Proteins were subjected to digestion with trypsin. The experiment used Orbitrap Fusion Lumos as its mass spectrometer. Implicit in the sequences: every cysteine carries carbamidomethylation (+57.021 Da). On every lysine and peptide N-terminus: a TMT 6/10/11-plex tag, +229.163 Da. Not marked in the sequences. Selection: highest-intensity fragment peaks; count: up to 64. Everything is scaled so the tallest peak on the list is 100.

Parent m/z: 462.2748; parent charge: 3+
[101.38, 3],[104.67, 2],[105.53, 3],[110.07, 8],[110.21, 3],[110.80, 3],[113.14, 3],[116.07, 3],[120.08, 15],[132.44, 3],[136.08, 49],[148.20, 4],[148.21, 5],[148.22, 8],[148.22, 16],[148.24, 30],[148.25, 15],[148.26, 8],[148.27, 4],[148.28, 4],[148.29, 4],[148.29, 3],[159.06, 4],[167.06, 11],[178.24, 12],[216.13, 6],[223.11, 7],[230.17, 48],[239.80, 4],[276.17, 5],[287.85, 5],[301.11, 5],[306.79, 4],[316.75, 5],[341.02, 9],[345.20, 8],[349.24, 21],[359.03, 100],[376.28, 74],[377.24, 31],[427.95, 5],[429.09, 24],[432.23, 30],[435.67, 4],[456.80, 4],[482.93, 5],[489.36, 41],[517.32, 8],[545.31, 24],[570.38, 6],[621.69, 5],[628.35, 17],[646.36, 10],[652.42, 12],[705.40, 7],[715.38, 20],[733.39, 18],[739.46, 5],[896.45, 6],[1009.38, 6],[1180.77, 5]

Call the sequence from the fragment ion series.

From precursor m/z 462.2748 and charge 3+, the neutral mass comes to 1383.803 Da.

From the C-terminus, the y series, with water plus one proton (19.018) as its origin:
y1 376.28: +357.26 = K(+229.16)
y2 489.36: +113.08 = L/I
y3 652.42: +163.06 = Y
y4 739.46: +87.04 = S
What is left from the last y ion to MH+: 645.35 = a gap of unknown composition

b series, read from the N-terminus, starting from a proton (1.007):
b1 345.20: +344.19 = D with the terminal +229.16
b2 432.23: +87.03 = S
b3 545.31: +113.08 = L/I
b4 646.36: +101.05 = T
b5 733.39: +87.03 = S
b6 896.45: +163.06 = Y
The gap from the last b ion to the whole peptide (MH+, less water) is 470.35, which corresponds to tentatively K(+229.16) + L/I, order unknown

We match the spectrum to DSITSYLK, calculated mass 1383.802 Da. These steps cannot tell L from I.

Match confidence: 99%
Annotated peaks: imm Y at 136.08 | whole tag at 230.17 | b_1 at 345.20 | y_1 at 376.28 | b_2 at 432.23 | y_2 at 489.36 | a_3 at 517.32 | b_3 at 545.31 | b_4-H2O at 628.35 | b_4 at 646.36 | y_3 at 652.42 | a_5 at 705.40 | b_5-H2O at 715.38 | b_5 at 733.39 | y_4 at 739.46 | b_6 at 896.45